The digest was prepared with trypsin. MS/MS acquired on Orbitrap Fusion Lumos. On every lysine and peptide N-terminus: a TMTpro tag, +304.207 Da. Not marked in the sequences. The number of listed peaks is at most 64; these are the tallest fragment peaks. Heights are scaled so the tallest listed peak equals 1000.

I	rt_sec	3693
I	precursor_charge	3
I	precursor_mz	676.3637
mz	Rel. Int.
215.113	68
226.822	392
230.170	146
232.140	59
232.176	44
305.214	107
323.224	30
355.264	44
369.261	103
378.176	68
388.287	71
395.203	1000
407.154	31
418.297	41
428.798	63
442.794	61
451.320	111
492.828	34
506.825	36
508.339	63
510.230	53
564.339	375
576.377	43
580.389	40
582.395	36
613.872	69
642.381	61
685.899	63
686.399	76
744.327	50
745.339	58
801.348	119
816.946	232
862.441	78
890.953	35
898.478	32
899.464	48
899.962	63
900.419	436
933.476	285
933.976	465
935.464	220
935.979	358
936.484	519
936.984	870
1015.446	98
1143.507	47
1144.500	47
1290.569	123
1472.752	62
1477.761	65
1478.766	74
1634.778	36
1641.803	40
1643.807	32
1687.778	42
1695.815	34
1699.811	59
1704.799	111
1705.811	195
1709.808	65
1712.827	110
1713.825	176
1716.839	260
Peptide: KFQDVGSFDYGR (99%)
Mods: only the fixed ones
Chemical formula: C80[13C]14H141N19[15N]4O26
Matched intensity: 38%
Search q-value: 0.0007
Specificity: one end was not made by the enzyme
Matched peaks: 215.113 (y2-NH3), 232.140 (y2), 305.214 (cleaved tag), 369.261 (b1 2+), 378.176 (y3-NH3), 395.203 (y3), 407.154 (GSFD internal), 442.794 (b2 2+), 506.825 (b3 2+), 510.230 (y4), 564.339 (b4 2+), 613.872 (b5 2+), 642.381 (b6 2+), 685.899 (b7 2+), 686.399 (b7 2+ isotope), 744.327 (y6), 801.348 (y7), 816.946 (b9 2+), 898.478 (b10 2+), 900.419 (y8), 1015.446 (y9), 1143.507 (y10), 1290.569 (y11)